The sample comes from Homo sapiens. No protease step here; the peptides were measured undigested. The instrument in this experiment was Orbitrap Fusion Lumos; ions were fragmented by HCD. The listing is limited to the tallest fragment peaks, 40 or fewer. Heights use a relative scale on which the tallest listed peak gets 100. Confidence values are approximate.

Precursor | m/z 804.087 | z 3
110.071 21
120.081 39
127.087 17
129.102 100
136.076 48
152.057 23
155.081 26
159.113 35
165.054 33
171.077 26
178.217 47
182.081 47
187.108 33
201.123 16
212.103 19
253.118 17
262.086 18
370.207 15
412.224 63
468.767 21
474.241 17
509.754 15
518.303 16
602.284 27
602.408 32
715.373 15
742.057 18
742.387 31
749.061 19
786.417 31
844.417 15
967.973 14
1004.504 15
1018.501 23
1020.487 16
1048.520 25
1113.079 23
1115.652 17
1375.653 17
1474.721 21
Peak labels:
253.118  y(2) +SF
1018.501  y(9)
509.754  y(9)++
1375.653  y(12) +LED
1474.721  y(13) +V
1048.520  y(19)++
187.108  b(2) +SV
412.224  b(8)++
468.767  b(9)++ +I
518.303  b(10)++ +V
1004.504  y(18)-NH3++
159.113  a(2)
110.071  immonium H
120.081  immonium F
136.076  immonium Y
Possible sequences:
#1 SVKAQTAHIVLEDGTKMKGYSF (90%)
PTMs: none; Formula: C107H172N28O33S; Calculated mass: 2409.2362 Da; Bonds covered: 7 of 21; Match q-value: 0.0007; Source protein: Carbamoyl-phosphate synthase [ammonia], mitochondrial (CPS1, P31327); Protein positions: 40-61; Taxon: Homo sapiens